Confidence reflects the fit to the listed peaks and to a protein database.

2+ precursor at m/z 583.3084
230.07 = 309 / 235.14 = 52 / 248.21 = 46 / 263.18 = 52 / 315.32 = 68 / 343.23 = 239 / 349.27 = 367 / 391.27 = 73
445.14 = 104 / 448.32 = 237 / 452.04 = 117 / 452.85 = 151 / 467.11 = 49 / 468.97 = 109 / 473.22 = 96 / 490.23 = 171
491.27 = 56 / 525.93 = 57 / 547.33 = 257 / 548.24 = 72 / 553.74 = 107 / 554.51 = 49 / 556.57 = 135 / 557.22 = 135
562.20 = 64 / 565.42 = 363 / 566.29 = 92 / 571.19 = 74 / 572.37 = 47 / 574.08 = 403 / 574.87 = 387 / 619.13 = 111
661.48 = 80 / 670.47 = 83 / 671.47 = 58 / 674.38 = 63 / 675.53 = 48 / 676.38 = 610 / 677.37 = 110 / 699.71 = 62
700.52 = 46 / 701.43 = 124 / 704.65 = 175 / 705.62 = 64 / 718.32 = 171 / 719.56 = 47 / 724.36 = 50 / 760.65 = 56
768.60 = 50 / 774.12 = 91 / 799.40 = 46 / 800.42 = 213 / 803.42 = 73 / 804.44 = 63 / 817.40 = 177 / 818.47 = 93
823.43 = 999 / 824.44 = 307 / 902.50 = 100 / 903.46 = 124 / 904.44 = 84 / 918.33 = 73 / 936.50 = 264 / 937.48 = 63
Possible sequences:
1) DNLFEVVTTK: near certain
Mods: none | Elemental formula: C52H84N12O18 | Precursor mass error: -0.3 ppm | Explained intensity: 60% | Bond coverage: 8 of 9 | Order not fixed by the main ion series: T9-K10
Peak assignments: 248.21: y2, 349.27: y3, 448.32: y4, 547.33: y5, 676.38: y6, 823.43: y7, 936.50: y8, 468.97: y8^2, 525.93: y9^2, 230.07: b2, 343.23: b3, 490.23: b4, 619.13: b5, 718.32: b6, 817.40: b7, 473.22: b4-17, 799.40: b7-18, 800.42: b7-17, 574.08: p-18^2, 491.27: b4 iso1, 548.24: y5 iso1, 677.37: y6 iso1, 818.47: b7 iso1, 824.44: y7 iso1, 937.48: y8 iso1

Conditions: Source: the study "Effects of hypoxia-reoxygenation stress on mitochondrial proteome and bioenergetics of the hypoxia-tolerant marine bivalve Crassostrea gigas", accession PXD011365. Source organism: Magallana gigas. Conditions of this sample: material: gill mitochondria; extract: phosphoprotein-enriched mitochondrial proteins. The peptides result from digestion with trypsin. Fragment m/z values are accurate only to about 0.5.